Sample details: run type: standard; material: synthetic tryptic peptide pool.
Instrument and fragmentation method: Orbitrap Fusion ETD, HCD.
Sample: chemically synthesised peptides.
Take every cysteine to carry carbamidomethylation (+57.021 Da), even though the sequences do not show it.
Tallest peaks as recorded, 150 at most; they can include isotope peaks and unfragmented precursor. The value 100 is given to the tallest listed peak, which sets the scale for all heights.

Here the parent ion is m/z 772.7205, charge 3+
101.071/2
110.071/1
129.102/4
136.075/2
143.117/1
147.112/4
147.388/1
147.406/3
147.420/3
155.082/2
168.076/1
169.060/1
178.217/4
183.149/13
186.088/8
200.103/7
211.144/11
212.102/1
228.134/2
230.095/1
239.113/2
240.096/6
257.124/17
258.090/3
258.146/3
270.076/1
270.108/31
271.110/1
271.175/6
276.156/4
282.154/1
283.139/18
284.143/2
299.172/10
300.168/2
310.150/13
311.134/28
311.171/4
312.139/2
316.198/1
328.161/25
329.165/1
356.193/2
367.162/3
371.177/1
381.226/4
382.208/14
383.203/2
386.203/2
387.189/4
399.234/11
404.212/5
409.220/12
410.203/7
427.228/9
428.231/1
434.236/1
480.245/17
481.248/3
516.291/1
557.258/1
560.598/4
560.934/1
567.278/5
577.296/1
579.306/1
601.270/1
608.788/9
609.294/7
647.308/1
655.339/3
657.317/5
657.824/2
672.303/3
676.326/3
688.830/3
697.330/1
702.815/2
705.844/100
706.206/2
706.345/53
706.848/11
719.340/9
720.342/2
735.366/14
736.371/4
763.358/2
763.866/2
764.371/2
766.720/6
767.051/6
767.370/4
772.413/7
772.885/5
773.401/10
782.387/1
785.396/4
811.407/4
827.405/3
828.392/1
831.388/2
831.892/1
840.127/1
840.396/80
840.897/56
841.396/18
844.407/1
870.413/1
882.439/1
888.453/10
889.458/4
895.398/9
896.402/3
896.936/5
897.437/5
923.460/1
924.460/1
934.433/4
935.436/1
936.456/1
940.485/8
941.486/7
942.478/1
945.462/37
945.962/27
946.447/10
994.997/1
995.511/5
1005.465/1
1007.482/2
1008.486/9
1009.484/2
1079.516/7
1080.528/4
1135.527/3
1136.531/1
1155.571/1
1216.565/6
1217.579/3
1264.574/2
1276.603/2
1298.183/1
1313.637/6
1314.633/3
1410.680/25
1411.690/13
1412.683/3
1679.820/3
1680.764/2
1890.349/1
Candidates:
  QGAAVPLPGDPPHALCPAYQEK (secure)
Monoisotopic mass: 2315.1369 Da
Cleavages seen: 18 of 21
Measured neutral mass: 2315.140 Da
Labelled peaks:
101.071,a1
110.071,imm H
129.102,y1-H2O
136.075,imm Y
147.112,y1
155.082,internal PG
168.076,b2-H2O
169.060,b2-NH3
183.149,internal PL-CO
186.088,b2
200.103,internal GAA
211.144,internal PL
230.095,internal CP-CO
239.113,b3-H2O
240.096,b3-NH3
257.124,b3
258.090,internal CP
258.146,y2-H2O
270.108,internal PGD
271.110,internal PGD isotope
276.156,y2
299.172,internal GAAV
300.168,a4
310.150,b4-H2O
311.134,b4-NH3
312.139,b4-NH3 isotope
328.161,b4
329.165,b4 isotope
367.162,internal PGDP
371.177,internal LCP
386.203,y3-H2O
387.189,y3-NH3
399.234,a5
404.212,y3
409.220,b5-H2O
410.203,b5-NH3
427.228,b5
428.231,b5 isotope
480.245,internal PLPGD
481.248,internal PLPGD isotope
516.291,internal PPHAL
567.278,y4
577.296,internal PLPGDP
601.270,internal PGDPPH
608.788,y10++
609.294,y10++ isotope
657.317,y11++
657.824,y11++ isotope
676.326,internal PPHALC
697.330,y12-NH3++
705.844,y12++
706.345,y12++ isotope
706.848,y12++ 2nd isotope
735.366,y6
736.371,y6 isotope
763.358,y13++
763.866,y13++ isotope
764.371,y13++ 2nd isotope
766.720,p-H2O+++
767.051,p-H2O+++ isotope
782.387,b16-H2O++
840.396,y15++
840.897,y15++ isotope
841.396,y15++ 2nd isotope
888.453,b10-H2O
889.458,b10-H2O isotope
895.398,y7
896.402,y7 isotope
896.936,y16++
897.437,y16++ isotope
936.456,y17-H2O++
945.462,y17++
945.962,y17++ isotope
994.997,y18++
1008.486,y8
1009.484,y8 isotope
1079.516,y9
1080.528,y9 isotope
1216.565,y10
1217.579,y10 isotope
1313.637,y11
1314.633,y11 isotope
1410.680,y12
1411.690,y12 isotope
1412.683,y12 2nd isotope